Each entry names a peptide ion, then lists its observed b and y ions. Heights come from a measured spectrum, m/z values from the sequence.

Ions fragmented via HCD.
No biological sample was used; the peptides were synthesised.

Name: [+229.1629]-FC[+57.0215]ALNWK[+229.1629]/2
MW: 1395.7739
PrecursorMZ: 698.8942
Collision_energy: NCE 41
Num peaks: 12
376.276 76 y1
377.239 58 b1
537.269 100 b2
562.355 54 y2
608.306 88 b3
676.398 47 y3
721.390 56 b4
789.482 19 y4
835.433 64 b5
860.519 15 y5
1020.550 16 y6
1021.513 14 b6

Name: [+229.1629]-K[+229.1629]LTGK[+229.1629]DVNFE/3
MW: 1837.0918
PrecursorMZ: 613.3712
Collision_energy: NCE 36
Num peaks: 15
148.060 29 y1
294.218 59 b1^2
295.129 59 y2
350.760 47 b2^2
401.284 47 b3^2
409.172 12 y3
429.794 12 b4^2
490.766 12 y6^2
665.937 100 b6^2
700.512 6 b2
715.471 29 b7^2
772.492 88 b8^2
1037.547 18 y7
1138.594 18 y8
1251.678 12 y9

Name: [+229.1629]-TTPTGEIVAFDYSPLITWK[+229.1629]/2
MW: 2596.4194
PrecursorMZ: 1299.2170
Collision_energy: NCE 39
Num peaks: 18
331.218 52 b1
376.276 90 y1
432.266 65 b2
562.355 70 y2
663.403 94 y3
687.387 11 b5
776.487 29 y4
816.430 100 b6
929.514 62 b7
986.624 62 y6
1028.583 57 b8
1073.656 21 y7
1099.620 31 b9
1236.719 18 y8
1246.688 10 b10
1351.746 13 y9
1361.715 40 b11
1498.814 15 y10

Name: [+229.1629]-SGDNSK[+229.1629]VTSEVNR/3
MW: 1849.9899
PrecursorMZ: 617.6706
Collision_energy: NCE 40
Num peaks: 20
175.119 93 y1
289.162 14 y2
317.202 28 b1
388.230 52 y3
489.251 74 b3
517.273 17 y4
524.295 84 b6^2
573.830 64 b7^2
603.294 22 b4
604.305 23 y5
624.353 25 b8^2
624.859 24 y9^2
667.869 23 b9^2
681.881 70 y10^2
705.353 33 y6
732.391 100 b10^2
767.905 29 y12^2
781.925 24 b11^2
804.421 27 y7
838.946 83 b12^2

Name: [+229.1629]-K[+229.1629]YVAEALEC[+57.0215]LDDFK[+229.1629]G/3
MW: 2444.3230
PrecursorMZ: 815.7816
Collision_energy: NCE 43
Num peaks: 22
294.218 9 b1^2
375.749 20 b2^2
425.284 36 b3^2
433.297 19 y2
460.802 33 b4^2
525.323 100 b5^2
560.842 59 b6^2
580.366 38 y3
587.428 17 b1
617.384 10 b7^2
681.905 12 b8^2
695.393 17 y4
750.491 12 b2
810.419 16 y5
849.560 10 b3
920.597 11 b4
923.504 7 y6
1049.640 17 b5
1083.534 6 y7
1120.677 10 b6
1212.577 4 y8
1233.761 4 b7

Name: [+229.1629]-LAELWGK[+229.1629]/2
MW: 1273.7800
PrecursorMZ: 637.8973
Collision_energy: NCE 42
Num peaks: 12
343.254 59 b1
376.276 32 y1
414.291 37 b2
433.297 66 y2
543.334 100 b3
619.377 51 y3
656.418 43 b4
732.461 22 y4
842.497 7 b5
861.503 10 y5
899.519 5 b6
932.540 18 y6

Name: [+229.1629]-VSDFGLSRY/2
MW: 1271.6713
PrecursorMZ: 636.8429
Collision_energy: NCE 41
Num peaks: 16
182.081 5 y1
329.239 24 b1
338.182 5 y2
416.271 10 b2
425.214 5 y3
531.298 100 b3
538.298 2 y4
546.306 11 b8^2
595.320 6 y5
678.366 19 b4
735.387 76 b5
742.388 69 y6
848.472 15 b6
857.415 4 y7
935.504 9 b7
944.447 13 y8